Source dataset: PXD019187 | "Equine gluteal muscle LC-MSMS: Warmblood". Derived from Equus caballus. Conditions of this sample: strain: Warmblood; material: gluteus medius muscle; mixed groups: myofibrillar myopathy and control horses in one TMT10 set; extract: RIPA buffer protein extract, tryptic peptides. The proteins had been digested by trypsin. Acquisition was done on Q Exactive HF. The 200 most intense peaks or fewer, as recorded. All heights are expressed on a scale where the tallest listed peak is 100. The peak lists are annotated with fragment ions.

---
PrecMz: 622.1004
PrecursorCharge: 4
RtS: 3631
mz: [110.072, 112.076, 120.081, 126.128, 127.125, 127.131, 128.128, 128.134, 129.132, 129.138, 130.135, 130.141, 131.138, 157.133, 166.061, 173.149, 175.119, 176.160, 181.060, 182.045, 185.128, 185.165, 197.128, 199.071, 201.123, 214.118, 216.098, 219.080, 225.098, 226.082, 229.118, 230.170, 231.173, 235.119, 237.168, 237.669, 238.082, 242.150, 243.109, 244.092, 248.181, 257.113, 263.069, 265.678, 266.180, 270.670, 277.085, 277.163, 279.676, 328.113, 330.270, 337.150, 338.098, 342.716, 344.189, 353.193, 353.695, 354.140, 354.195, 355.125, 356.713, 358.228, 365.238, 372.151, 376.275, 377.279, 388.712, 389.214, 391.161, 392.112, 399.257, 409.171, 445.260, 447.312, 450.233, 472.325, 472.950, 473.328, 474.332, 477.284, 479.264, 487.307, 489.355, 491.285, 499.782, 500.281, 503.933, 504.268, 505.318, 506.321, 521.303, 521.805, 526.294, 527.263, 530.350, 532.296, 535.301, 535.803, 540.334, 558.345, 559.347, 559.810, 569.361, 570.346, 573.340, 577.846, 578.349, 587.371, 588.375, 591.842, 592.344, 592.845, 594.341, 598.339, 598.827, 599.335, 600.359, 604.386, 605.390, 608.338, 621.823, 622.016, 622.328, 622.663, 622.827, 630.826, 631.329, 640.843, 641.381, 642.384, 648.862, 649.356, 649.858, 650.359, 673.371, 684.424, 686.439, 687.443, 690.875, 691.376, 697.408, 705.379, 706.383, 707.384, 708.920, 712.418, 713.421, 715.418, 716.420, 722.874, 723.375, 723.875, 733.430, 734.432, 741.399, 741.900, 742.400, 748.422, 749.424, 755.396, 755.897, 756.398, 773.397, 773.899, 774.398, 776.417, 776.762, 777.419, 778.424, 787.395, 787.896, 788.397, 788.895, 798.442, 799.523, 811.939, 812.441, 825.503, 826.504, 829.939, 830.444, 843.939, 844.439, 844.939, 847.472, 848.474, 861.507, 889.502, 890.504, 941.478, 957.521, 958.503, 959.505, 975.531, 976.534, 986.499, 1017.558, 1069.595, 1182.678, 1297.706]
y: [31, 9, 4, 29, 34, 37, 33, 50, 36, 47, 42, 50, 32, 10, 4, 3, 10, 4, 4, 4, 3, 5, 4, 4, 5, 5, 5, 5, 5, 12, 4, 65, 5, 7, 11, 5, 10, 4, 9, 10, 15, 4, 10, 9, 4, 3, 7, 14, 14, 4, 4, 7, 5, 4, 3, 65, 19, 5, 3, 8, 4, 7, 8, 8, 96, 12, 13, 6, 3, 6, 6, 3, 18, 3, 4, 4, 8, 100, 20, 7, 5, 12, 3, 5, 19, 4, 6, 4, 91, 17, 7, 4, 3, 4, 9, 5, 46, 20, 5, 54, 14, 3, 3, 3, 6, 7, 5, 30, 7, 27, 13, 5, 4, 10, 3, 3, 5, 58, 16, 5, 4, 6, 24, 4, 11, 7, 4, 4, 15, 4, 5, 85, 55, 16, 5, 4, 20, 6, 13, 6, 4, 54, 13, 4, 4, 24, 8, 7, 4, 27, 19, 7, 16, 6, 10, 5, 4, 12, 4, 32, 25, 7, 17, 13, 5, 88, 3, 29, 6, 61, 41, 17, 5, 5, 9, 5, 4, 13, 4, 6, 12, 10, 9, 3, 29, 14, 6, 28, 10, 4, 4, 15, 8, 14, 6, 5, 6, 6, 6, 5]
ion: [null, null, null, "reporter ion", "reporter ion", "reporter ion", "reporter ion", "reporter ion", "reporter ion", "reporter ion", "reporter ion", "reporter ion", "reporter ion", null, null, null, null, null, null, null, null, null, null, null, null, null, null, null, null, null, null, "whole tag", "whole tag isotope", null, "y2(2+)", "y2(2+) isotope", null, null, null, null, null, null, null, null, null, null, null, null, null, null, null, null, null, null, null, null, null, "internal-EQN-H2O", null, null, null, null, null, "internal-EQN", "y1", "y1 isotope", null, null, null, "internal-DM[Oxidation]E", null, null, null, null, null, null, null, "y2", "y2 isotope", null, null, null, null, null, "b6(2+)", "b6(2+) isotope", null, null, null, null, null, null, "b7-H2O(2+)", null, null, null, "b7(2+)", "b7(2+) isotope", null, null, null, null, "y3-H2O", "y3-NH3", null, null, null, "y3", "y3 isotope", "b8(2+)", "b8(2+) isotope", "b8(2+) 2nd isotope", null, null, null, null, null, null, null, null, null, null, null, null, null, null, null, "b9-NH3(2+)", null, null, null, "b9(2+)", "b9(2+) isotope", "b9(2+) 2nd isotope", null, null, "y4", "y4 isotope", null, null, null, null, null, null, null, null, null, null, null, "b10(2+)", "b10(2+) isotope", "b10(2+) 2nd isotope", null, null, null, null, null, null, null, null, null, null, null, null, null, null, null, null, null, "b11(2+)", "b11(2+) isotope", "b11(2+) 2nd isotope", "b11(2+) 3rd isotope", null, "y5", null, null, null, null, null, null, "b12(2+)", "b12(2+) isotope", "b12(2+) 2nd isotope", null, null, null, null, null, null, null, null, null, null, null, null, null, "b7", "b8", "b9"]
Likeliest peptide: [TMT6plex]-RLQEQNAIDM[Oxidation]EIIVNPK[TMT6plex]
P(correct): 99%
Modifications: a TMT 6/10/11-plex tag on the N-terminus, oxidation on M10 and a TMT 6/10/11-plex tag on K17 | Monoisotopic mass: 2484.3776 Da | Intensity explained: 46% | Cleavages seen: 11 of 16
Another precursor seems to contribute: [TMT6plex]-QSIM[Oxidation]AIQNEVEK[TMT6plex] (3+, m/z 622.01): 445.260 b2, 505.318 y2, 558.345 b3, 604.386 y3, 705.379 b4, 733.430 y4, 776.417 b5, 847.472 y5, 889.502 b6, 975.531 y6, 1017.558 b7